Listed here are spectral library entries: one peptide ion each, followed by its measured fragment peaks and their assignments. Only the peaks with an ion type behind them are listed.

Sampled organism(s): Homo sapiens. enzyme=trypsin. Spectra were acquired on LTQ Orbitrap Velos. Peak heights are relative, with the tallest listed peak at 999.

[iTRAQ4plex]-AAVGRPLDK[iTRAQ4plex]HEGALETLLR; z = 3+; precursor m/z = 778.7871
110.071,95 H immonium
145.108,192 whole tag
158.093,75 y1-17
175.119,656 y1
188.151,117 a1
216.146,135 b1
271.177,72 y2-17
287.184,155 b2
386.253,131 b3
410.264,76 int K[iTRAQ4plex]H
462.774,408 b8^2
502.336,315 y4
569.814,74 y10^2
582.349,80 b5-17
598.873,199 b9^2
599.375,290 b5
631.377,93 y5
667.404,305 b10^2
705.915,999 y11^2
731.925,345 b11^2
744.466,127 y6
760.440,114 b12^2
772.785,356 precursor-18^3
773.118,812 precursor-17^3
795.952,141 b13^2
815.506,87 y7
852.492,73 b14^2
852.998,89 b14^2 M+1
868.500,192 y14^2
872.522,638 y8
907.513,75 b8-17
917.018,116 b15^2
917.522,150 b15^2 M+1
924.540,853 b8
958.535,140 b16-18^2
967.546,68 b16^2
1001.564,227 y9
1060.113,121 y18^2
1138.615,85 y10
1410.817,140 y11
Posterior probability: 0.99

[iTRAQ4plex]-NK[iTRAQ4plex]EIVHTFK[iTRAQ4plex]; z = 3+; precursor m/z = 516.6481
110.072,795 H immonium
145.108,323 whole tag
291.216,999 y1
329.695,273 y4-18^2
330.701,562 b3^2
338.700,154 y4^2
387.243,576 b4^2
428.265,322 b5-17^2
436.778,258 b5^2
438.286,494 y2
496.795,81 b6-17^2
505.308,118 b6^2
510.646,622 precursor-18^3
521.322,84 y3-18
539.333,844 y3
658.383,215 y4-18
660.397,391 b3
676.393,290 y4
773.481,349 b4
775.468,92 y5
872.549,272 b5
Posterior probability: 0.99

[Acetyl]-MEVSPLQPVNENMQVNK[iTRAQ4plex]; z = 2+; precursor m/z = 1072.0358
101.071,50 Q immonium
102.055,155 E immonium
104.053,82 M immonium
145.108,119 whole tag
146.063,356 a1
157.097,140 int SP-28
169.134,139 int PV-28
174.059,794 b1
183.149,746 int PL-28
185.092,189 int SP
187.108,138 int VS
197.129,76 int PV
201.124,69 int EV-28
211.108,105 int EV-18
211.144,563 int PL
214.119,39 int VN
226.083,44 int NE-18
229.118,45 int EV
242.150,96 int LQ
244.093,127 int NE
280.165,121 int SPL-18
291.215,351 y1
298.140,428 int EVS-18
298.177,171 int SPL
303.101,999 b2
311.172,128 int PVN
316.151,76 int EVS
325.187,37 int QPV
339.203,648 int PLQ
358.136,90 int NEN
374.177,99 a3
388.232,134 y2-17
402.170,278 b3
405.259,455 y2
426.236,100 int SPLQ
440.215,101 int PVNE
471.191,238 b4-18
489.208,85 b4
504.328,252 y3
554.256,68 int PVNEN
614.375,45 y4-18
615.360,141 y4-17
632.386,73 y4
685.297,48 int PVNENM
763.426,71 y5
877.471,49 y6
Posterior probability: 0.99

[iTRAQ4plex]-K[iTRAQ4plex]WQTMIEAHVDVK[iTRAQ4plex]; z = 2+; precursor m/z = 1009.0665
110.071,366 H immonium
181.107,40 int AH-28
209.102,69 int AH
209.139,50 int HV-28
237.133,53 int HV
243.134,22 int IE
291.214,999 y1
308.171,36 int AHV
315.145,22 int WQ
338.143,58 int EAH
352.159,114 int HVD
389.309,39 a1
417.304,121 b1
423.197,77 int AHVD
451.227,35 int IEAH
505.308,280 y3
538.807,46 b6^2
575.390,84 a2
603.322,81 b7^2
603.393,77 b2
604.384,116 y4
638.846,41 b8^2
703.447,40 a3
731.442,178 b3
741.437,82 y5
812.475,51 y6
814.483,177 b4-18
832.491,60 b4
941.505,22 y7
945.505,35 b5-18
963.532,91 b5
1076.614,31 b6
1205.653,68 b7
1276.680,46 b8
Posterior probability: 0.99

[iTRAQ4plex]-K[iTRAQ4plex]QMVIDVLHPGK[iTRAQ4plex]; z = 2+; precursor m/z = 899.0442
110.071,783 H immonium
145.108,339 whole tag
235.119,183 int HP
260.107,29 int QM
274.188,35 y1-17
291.215,999 y1
348.237,272 y2
417.306,173 b1
427.283,122 y3-18
459.226,65 int MVID
465.243,28 int DVLH
502.297,872 b6^2
517.370,127 a2
545.366,591 b2
551.830,60 b7^2
564.339,357 y4-18
582.349,100 y4
648.411,355 a3
676.407,824 b3
695.435,39 y5
747.479,340 a4
775.476,645 b4
794.502,61 y6
888.560,175 b5
1003.586,376 b6
1102.658,79 b7
1215.739,59 b8
Posterior probability: 0.99